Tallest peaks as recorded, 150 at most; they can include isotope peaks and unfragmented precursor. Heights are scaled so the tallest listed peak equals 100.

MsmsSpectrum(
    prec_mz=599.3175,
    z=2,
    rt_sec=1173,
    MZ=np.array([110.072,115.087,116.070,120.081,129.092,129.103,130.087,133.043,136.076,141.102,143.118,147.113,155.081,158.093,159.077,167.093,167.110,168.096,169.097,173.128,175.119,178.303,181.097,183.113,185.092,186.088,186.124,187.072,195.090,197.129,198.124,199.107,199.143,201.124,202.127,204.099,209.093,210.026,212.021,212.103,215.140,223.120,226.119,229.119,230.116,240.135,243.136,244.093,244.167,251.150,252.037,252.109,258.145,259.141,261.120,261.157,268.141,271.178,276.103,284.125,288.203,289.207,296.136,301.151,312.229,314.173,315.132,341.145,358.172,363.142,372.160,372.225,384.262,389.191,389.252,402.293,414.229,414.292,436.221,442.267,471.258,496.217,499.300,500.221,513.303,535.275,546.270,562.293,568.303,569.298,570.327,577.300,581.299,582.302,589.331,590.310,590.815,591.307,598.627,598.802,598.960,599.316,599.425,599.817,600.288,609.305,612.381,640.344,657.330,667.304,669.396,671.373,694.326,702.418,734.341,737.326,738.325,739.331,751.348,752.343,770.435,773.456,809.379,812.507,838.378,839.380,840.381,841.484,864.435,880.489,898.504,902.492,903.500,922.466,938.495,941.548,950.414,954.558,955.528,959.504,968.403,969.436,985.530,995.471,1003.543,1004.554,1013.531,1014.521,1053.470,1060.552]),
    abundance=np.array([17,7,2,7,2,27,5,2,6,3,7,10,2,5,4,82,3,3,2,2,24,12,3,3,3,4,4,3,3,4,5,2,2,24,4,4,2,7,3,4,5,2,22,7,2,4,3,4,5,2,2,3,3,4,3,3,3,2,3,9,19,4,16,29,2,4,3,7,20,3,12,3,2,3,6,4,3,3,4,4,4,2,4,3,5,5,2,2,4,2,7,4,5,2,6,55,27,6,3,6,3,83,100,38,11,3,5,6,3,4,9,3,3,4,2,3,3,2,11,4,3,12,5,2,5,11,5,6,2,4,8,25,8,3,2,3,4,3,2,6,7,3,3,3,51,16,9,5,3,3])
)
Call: H(cam)TEAIAELTR, probability 0.70; alternatively (cam)-HTEAIAELTR, probability 0.20
Ion assignments (top candidate):
110.072 → imm. H
158.093 → y1-NH3
167.093 → a1
168.096 → a1 M+1
175.119 → y1
259.141 → y2-NH3
268.141 → a2
296.136 → b2
314.173 → internal EAI
372.225 → y3-NH3
389.252 → y3
496.217 → b4
589.331 → y5
590.310 → precursor-H2O 2+
590.815 → precursor-H2O 2+ M+1
599.316 → precursor 2+
599.817 → precursor 2+ M+1
609.305 → b5
702.418 → y6
773.456 → y7
809.379 → b7
902.492 → y8
903.500 → y8 M+1
922.466 → b8
985.530 → y9-H2O
1003.543 → y9
1004.554 → y9 M+1

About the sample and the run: Protein cleavage by trypsin. Measured on Orbitrap Fusion Lumos (HCD).